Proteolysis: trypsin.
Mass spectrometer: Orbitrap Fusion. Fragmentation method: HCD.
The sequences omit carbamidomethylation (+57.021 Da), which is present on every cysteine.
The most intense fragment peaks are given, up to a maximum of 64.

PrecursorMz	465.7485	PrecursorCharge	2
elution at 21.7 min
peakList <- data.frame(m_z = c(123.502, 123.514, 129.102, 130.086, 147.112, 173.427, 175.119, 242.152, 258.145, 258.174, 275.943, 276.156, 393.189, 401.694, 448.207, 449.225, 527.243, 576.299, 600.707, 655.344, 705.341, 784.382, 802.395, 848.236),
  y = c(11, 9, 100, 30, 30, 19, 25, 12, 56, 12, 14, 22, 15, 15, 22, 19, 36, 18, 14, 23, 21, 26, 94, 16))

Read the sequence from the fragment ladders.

Neutral mass 929.482 Da (precursor m/z 465.7485, 2+).

y ladder as read from the C-terminus, with water plus a proton (19.018) as the base:
y1 147.112: +128.094 = K
y2 276.156: +129.044 = E
y4 448.207: +172.051 = a gap that may be D + G (this step gives no order)
y5 576.299: +128.092 = K
y6 705.341: +129.042 = E
y7 802.395: +97.054 = P
Step from the final y ion to the whole peptide (MH+): 128.09 = K

b-ion ladder, read starting at the N-terminus, from a single proton (1.007):
b? 655.344: +654.337 = a gap that this step does not resolve
b? 784.382: +129.038 = E
How far from the last b ion to MH+ minus water? 128.10 = K

The steps fix KPEK<gap 172.051>EK, where a mass stands for residues that they leave open.

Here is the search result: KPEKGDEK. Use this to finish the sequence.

172.051 = GD (calculated 172.048)
Its calculated mass is 929.482 Da, and the precursor gives 929.482.

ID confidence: 0.99
Annotation:
y1-H2O	129.10
y1-NH3	130.09
y1	147.11
b4++	242.15
y2-H2O	258.15
y2	276.16
y7-NH3++	393.19
y7++	401.69
y4	448.21
internal-PEKGD	527.24
y5	576.30
b6	655.34
y6	705.34
b7	784.38
y7	802.40